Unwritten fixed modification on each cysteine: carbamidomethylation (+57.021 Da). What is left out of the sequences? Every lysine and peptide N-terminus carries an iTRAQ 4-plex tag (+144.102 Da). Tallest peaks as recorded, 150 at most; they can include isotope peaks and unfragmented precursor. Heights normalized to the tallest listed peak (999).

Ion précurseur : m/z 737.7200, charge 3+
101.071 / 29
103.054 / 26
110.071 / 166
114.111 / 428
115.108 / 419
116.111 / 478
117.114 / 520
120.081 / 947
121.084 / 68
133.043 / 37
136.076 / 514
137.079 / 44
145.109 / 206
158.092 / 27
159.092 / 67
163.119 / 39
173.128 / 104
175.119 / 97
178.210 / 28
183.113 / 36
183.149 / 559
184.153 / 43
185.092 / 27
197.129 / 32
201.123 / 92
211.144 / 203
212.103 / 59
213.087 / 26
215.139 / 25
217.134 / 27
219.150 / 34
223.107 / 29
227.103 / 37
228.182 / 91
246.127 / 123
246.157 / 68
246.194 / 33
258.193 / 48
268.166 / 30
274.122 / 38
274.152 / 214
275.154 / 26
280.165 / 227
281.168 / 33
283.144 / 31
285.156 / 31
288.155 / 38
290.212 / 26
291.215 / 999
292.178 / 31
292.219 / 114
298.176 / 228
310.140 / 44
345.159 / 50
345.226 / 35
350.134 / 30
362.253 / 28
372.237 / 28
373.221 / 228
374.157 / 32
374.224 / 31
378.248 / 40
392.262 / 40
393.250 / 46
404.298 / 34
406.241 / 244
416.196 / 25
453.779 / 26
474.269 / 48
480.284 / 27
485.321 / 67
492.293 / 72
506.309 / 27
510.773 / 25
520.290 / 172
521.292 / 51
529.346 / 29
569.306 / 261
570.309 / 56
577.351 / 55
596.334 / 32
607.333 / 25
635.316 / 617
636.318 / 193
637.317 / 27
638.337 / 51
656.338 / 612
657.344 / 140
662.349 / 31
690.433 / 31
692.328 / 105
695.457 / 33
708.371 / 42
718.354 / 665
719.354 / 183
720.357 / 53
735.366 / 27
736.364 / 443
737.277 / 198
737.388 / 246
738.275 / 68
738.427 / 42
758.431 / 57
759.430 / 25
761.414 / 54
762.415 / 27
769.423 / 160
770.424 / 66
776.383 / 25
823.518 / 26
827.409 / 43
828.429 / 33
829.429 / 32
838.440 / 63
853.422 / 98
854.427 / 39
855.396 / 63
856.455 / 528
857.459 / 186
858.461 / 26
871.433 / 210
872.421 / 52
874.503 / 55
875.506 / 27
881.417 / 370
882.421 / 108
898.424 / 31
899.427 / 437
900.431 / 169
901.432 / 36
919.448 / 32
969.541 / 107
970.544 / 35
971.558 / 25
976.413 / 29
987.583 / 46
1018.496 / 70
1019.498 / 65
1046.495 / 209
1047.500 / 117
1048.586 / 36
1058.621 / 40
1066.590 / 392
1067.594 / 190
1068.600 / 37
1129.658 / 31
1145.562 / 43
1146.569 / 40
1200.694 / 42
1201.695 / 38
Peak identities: 114.111 is tag reporter; 115.108 is tag reporter; 116.111 is tag reporter; 117.114 is tag reporter; 120.081 is immonium F; 121.084 is immonium F isotope; 136.076 is immonium Y; 137.079 is immonium Y isotope; 145.109 is intact tag; 173.128 is internal-IS-28; 183.113 is internal-IS-18; 183.149 is internal-PI-28; 184.153 is internal-PI-28 isotope; 197.129 is internal-VP; 201.123 is internal-IS; 211.144 is internal-PI; 246.157 is a1; 274.152 is b1; 275.154 is b1 isotope; 280.165 is internal-PIS-18; 281.168 is internal-PIS-18 isotope; 285.156 is y3^2+; 288.155 is internal-SIS; 291.215 is y1; 292.219 is y1 isotope; 298.176 is internal-PIS; 345.226 is a2; 373.221 is b2; 374.224 is b2 isotope; 406.241 is y2; 492.293 is a3; 520.290 is b3; 521.292 is b3 isotope; 569.306 is y3; 570.309 is y3 isotope; 635.316 is b4; 636.318 is b4 isotope; 637.317 is b4 2nd isotope; 656.338 is y4; 657.344 is y4 isotope; 718.354 is b5-18; 719.354 is b5-18 isotope; 720.357 is b5-18 2nd isotope; 769.423 is y5; 770.424 is y5 isotope; 838.440 is y6-18; 856.455 is y6; 857.459 is y6 isotope; 858.461 is y6 2nd isotope; 871.433 is a6; 881.417 is b6-18; 882.421 is b6-18 isotope; 899.427 is b6; 900.431 is b6 isotope; 901.432 is b6 2nd isotope; 969.541 is y7; 970.544 is y7 isotope; 1018.496 is a7; 1019.498 is a7 isotope; 1046.495 is b7; 1047.500 is b7 isotope; 1048.586 is y8-18; 1066.590 is y8; 1067.594 is y8 isotope; 1068.600 is y8 2nd isotope; 1145.562 is b8; 1146.569 is b8 isotope
Possible sequences:
* EVFDTYFVPISISYDK (99%)
Chemical formula: C100[13C]6H155N19[15N]2O30; Calculated monoisotopic mass: 2210.1391 Da; Share of listed intensity explained: 77%; Protein match: Dihydroxyacetone phosphate acyltransferase (Gnpat, P98192); Residues: 270-285; Measured neutral mass: 2210.138 Da

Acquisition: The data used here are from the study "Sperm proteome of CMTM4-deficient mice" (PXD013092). The biological source of the sample is Mus musculus. Digest: trypsin. The instrument in this experiment was Q Exactive.